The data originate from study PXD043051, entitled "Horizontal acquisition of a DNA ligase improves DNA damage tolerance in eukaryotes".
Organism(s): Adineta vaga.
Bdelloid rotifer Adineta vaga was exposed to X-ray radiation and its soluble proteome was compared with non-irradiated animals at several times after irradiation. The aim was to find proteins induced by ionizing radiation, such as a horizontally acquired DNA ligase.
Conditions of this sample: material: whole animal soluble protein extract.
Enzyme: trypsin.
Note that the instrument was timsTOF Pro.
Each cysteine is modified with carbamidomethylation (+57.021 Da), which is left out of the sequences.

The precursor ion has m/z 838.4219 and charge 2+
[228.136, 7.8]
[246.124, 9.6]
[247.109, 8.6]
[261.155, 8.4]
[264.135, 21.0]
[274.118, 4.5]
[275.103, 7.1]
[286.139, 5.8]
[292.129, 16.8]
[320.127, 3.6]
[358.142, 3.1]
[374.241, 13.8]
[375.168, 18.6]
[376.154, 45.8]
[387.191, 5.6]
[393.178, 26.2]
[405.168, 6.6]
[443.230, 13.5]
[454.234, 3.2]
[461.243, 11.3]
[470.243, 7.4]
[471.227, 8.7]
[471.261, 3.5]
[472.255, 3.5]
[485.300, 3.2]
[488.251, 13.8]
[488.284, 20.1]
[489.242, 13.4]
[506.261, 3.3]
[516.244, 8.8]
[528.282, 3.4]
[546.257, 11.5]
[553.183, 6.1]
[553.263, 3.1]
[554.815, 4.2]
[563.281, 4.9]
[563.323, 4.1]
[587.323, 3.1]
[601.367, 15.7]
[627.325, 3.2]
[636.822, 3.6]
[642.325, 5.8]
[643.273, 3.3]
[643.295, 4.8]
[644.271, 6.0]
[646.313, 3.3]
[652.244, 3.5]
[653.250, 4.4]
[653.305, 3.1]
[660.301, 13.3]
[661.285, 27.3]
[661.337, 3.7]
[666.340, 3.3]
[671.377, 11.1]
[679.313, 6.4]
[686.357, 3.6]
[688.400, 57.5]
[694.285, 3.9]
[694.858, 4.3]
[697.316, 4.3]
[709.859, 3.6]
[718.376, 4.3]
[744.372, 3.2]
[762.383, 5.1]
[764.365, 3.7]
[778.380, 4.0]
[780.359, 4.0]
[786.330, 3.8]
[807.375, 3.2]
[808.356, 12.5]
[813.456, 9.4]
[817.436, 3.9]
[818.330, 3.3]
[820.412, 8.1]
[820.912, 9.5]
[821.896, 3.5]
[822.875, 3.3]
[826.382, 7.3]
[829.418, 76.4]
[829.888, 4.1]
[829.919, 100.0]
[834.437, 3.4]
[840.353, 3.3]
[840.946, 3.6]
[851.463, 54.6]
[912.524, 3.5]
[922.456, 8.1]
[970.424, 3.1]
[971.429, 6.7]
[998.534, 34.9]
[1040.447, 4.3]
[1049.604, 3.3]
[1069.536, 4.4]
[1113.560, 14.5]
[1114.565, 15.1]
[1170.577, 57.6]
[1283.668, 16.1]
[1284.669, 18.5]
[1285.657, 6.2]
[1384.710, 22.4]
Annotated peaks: y2 +NK = 261.16 | y3 +L = 374.24 | y4 +N = 488.28 | y5 +L = 601.37 | y6 +S = 688.40 | y7 +Y = 851.46 | y8 +F = 998.53 | y9 +D = 1113.56 | y10 +G = 1170.58 | y11 +L = 1283.67 | y12 +T = 1384.71 | b2 +QY = 292.13 | b3 +T = 393.18 | b4 +L = 506.26 | b5 +G = 563.28 | y4-NH3 = 471.26 | y6-NH3 = 671.38 | y7-NH3 = 834.44 | b2-H2O = 274.12 | b2-NH3 = 275.10 | b3-H2O = 375.17 | b3-NH3 = 376.15 | b4-H2O = 488.25 | b5-NH3 = 546.26 | b6-H2O = 660.30 | b6-NH3 = 661.29 | b7-H2O = 807.38 | b7-NH3 = 808.36 | b8-H2O = 970.42 | a2 = 264.14 | prec-H2O++ = 829.42 | LN internal = 228.14 | LGD internal = 286.14 | GDF internal = 320.13 | TLGD internal = 387.19 | prec-H2O++ isotope = 829.92 | y9 isotope = 1114.57 | y11 isotope = 1284.67
Best candidate: QYTLGDFYSLNLNK
Assignment confidence: firm
Mods: none | Chemical formula: C77H114N18O24 | Precursor error: +2.3 ppm | Matched intensity: 71% | Backbone bonds with an ion: 11 of 13 | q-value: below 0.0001 | Stretches of unproven order: Q1-Y2, N13-K14